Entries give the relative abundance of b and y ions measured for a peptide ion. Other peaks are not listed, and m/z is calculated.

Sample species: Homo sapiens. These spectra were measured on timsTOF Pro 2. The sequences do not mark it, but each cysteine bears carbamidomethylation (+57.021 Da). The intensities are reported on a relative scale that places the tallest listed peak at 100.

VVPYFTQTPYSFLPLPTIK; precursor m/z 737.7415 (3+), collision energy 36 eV
• 334.721 → 100 y6++
• 458.297 → 86 y4
• 571.381 → 37 y5
• 638.371 → 86 y11++
• 668.434 → 77 y6
• 781.518 → 36 y7
• 876.982 → 34 y15++
• 928.587 → 15 y8
• 936.483 → 18 b8
• 1015.619 → 62 y9
• 1178.682 → 16 y10
• 1275.735 → 38 y11

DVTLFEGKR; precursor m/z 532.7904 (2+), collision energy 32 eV
• 215.103 → 26 b2
• 360.235 → 70 y3
• 489.278 → 97 y4
• 636.346 → 84 y5
• 749.430 → 100 y6
• 850.478 → 51 y7

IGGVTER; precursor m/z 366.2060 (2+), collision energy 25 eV
• 304.162 → 10 y2
• 405.209 → 18 y3
• 504.278 → 16 y4
• 561.299 → 43 y5
• 618.321 → 100 y6

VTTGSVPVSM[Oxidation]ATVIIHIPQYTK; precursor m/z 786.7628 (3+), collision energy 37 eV
• 539.282 → 55 y4
• 545.293 → 61 b6
• 636.335 → 8 y5
• 809.437 → 97 y14++
• 858.971 → 75 y15++
• 886.478 → 25 y7
• 907.498 → 100 y16++
• 999.562 → 8 y8
• 1112.646 → 8 y9
• 1617.867 → 8 y14

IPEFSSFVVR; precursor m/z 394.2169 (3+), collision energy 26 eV
• 211.144 → 77 b2
• 274.187 → 100 y2
• 304.182 → 82 y5++
• 574.287 → 37 b5
• 694.388 → 59 y6

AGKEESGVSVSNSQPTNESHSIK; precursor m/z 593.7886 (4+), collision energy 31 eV
• 260.197 → 8 y2
• 330.153 → 39 b7++
• 347.229 → 39 y3
• 379.688 → 76 b8++
• 386.203 → 8 b4
• 423.204 → 21 b9++
• 458.230 → 35 y8++
• 472.738 → 8 b10++
• 484.288 → 51 y4
• 506.757 → 41 y9++
• 515.246 → 17 b5
• 516.254 → 8 b11++
• 571.320 → 34 y5
• 602.278 → 38 b6
• 614.302 → 40 y11++
• 616.791 → 32 b13++
• 659.299 → 100 b7
• 671.323 → 45 y12++
• 700.362 → 19 y6
• 714.839 → 18 y13++
• 729.347 → 31 b15++
• 758.368 → 38 b8
• 764.374 → 54 y14++
• 807.890 → 8 y15++
• 814.405 → 17 y7
• 845.400 → 8 b9
• 857.424 → 41 y16++
• 915.453 → 23 y8
• 944.468 → 35 b10
• 1012.506 → 54 y9
• 1227.596 → 19 y11
• 1428.671 → 24 y13

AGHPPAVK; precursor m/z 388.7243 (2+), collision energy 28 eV
• 246.181 → 61 y2
• 363.178 → 39 b4
• 414.271 → 95 y4
• 460.230 → 100 b5
• 511.324 → 13 y5
• 531.267 → 57 b6

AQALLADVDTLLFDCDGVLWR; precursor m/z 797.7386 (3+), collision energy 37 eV
• 361.198 → 71 y2
• 630.372 → 21 y5
• 782.441 → 73 b8
• 905.430 → 94 y7
• 998.515 → 58 b10
• 1167.525 → 23 y9
• 1280.609 → 100 y10

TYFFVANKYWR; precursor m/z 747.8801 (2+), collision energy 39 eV
• 265.118 → 31 b2
• 412.187 → 100 b3
• 524.262 → 29 y3
• 559.255 → 6 b4
• 652.357 → 16 y4
• 766.399 → 17 y5
• 837.437 → 52 y6
• 936.505 → 36 y7
• 1083.573 → 63 y8
• 1134.562 → 12 b9
• 1230.642 → 45 y9

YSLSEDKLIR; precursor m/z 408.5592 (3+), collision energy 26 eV
• 288.203 → 45 y2
• 401.287 → 54 y3
• 430.745 → 100 y7++
• 487.287 → 60 y8++
• 529.382 → 44 y4
• 530.803 → 53 y9++
• 644.409 → 22 y5
• 773.452 → 20 y6
• 860.484 → 58 y7
• 973.568 → 42 y8

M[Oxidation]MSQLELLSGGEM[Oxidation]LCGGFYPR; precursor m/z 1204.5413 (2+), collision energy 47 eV
• 435.235 → 48 y3
• 639.325 → 86 y5
• 736.300 → 48 b6
• 849.384 → 20 b7
• 1116.496 → 54 y9
• 1245.539 → 22 y10
• 1302.561 → 100 y11
• 1359.582 → 46 y12
• 1672.782 → 60 y15